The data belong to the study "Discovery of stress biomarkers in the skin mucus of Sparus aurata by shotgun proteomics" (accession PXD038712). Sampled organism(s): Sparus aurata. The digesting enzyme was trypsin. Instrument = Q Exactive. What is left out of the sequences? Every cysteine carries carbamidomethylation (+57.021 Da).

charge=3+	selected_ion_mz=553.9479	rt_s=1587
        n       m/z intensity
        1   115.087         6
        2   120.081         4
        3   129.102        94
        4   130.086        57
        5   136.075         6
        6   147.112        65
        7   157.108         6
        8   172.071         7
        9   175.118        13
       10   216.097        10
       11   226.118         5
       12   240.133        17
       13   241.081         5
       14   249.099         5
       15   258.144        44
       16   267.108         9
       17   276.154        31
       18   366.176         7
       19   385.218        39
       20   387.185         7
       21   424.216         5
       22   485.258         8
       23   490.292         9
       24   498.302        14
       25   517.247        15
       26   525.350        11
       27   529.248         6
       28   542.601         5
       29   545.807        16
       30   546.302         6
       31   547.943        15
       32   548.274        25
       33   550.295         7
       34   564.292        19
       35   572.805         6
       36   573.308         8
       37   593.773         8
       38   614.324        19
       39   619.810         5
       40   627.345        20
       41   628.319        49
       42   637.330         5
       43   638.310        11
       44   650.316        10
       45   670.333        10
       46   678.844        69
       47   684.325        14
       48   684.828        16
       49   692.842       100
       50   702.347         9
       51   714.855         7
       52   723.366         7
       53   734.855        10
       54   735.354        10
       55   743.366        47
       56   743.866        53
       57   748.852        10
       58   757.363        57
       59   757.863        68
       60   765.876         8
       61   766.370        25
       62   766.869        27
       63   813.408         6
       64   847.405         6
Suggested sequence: RLDLEGERSAQEEK
Match confidence: secure, 99%
Formula: C67H114N22O27 | Theoretical neutral mass: 1658.8224 Da | Backbone bonds with an ion: 9 of 13 | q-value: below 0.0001 | Organism: Sparus aurata | Neutral mass: 1658.822 Da
Annotated peaks: 147.112 [y1 +K] | 276.154 [y2 +E] | 424.216 [y7++] | 517.247 [y9++ +GE] | 638.310 [y11++ +LE] | 385.218 [b3 +RLD] | 498.302 [b4 +L] | 627.345 [b5 +E] | 813.408 [b7 +GE] | 485.258 [b8++ +R] | 564.292 [b10++ +SA] | 628.319 [b11++ +Q] | 692.842 [b12++ +E] | 757.363 [b13++ +E] | 129.102 [y1-H2O] | 130.086 [y1-NH3] | 258.144 [y2-H2O] | 387.185 [y3-H2O] | 743.366 [y13-H2O++] | 619.810 [b11-NH3++] | 684.325 [b12-NH3++] | 748.852 [b13-NH3++] | 547.943 [precursor-H2O+++] | 548.274 [precursor-NH3+++] | 684.828 [b12-NH3++ isotope] | 743.866 [y13-H2O++ isotope] | 757.863 [b13++ isotope]